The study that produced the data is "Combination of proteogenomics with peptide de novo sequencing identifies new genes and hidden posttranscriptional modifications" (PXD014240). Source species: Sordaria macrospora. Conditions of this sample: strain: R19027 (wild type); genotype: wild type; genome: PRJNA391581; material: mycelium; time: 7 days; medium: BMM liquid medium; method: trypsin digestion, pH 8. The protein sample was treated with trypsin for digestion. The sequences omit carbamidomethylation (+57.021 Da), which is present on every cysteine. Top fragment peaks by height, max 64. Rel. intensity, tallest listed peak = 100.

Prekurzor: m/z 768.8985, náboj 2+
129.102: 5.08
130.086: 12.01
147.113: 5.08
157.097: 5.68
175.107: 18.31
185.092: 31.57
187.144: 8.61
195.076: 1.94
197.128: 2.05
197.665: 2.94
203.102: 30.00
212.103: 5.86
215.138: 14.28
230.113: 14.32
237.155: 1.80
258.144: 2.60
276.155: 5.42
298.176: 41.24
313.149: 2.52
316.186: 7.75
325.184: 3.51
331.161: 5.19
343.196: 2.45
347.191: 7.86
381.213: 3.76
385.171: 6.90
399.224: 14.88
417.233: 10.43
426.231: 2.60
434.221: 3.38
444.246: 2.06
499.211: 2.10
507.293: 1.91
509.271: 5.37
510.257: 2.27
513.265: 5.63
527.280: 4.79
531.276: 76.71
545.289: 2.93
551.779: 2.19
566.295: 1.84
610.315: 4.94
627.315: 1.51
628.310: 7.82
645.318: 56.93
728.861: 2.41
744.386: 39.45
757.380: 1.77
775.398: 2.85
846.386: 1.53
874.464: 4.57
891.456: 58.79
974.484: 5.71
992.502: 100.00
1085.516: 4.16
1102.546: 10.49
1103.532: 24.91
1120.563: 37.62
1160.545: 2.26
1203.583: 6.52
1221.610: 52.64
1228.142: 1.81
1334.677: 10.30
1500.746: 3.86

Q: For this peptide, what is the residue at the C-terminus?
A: It is lysine (K).

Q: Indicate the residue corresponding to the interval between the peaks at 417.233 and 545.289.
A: The distance between the peaks is 128.056, which fits the residue mass of glutamine (Q), 128.059.

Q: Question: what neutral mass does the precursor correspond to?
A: 1535.782 Da. Working: subtract the proton mass 1.00728 from the m/z, then multiply by 2.

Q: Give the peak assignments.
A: y1 +K (147.113), y2 +E (276.155), y3 +A (347.191), y4 +S (434.221), y5 +P (531.276), y6 +N (645.318), y7 +V (744.386), y8 +F (891.456), y9 +T (992.502), y10 +Q (1120.563), y11 +T (1221.610), b2 +TT (203.102), b3 +L (316.186), b4 +T (417.233), b5 +Q (545.289), y1-H2O (129.102), y1-NH3 (130.086), y2-H2O (258.144), y5-H2O (513.265), y9-H2O (974.484), y10-H2O (1102.546), y10-NH3 (1103.532), y10-H2O(2+) (551.779), b2-H2O (185.092), b3-H2O (298.176), b4-H2O (399.224), b5-H2O (527.280), b7-H2O (775.398), b8-H2O (874.464), a2 (175.107), internal-TL-CO (187.144), internal-TL-H2O (197.128), internal-NP (212.103), internal-TL (215.138), internal-TQ (230.113), internal-TQT-H2O (313.149), internal-LTQ-H2O (325.184), internal-TQT (331.161), internal-LTQ (343.196), internal-PSAE (385.171), internal-TLTQ (444.246)

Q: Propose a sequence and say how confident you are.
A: TTLTQTFVNPSAEK
Probability correct: 0.99
Other candidates: none close

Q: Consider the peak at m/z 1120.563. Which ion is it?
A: For m/z 1120.563, the assignment is y10: the last 10 residues (QTFVNPSAEK), charge 1+.